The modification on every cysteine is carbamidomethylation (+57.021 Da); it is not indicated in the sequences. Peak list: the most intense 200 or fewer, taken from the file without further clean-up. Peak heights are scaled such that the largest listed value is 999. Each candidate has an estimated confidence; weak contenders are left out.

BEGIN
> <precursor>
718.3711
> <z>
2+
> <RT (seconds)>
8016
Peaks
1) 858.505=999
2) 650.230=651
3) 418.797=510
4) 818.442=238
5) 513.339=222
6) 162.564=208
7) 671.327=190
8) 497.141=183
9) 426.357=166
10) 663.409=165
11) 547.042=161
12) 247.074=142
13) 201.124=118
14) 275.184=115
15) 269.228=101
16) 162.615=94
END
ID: DMISMPTFPAVVK 90%
Theoretical neutral mass: 1434.7251 Da
Bond coverage: 3 of 12
Observed mass: 1434.728 Da
Order not fixed by the main ion series: D1-M2, I3-M5, P6-F8, P9-K13
Marked peaks: 513.339 is y5; 858.505 is y8; 247.074 is b2

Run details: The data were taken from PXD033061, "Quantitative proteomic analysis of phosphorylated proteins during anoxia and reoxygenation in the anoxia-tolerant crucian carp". Sample origin: Carassius carassius. Sample conditions: material: brain; extract: phosphopeptides (TiO2 enrichment). Cleavage enzyme: trypsin. What were the spectra measured on? Q Exactive.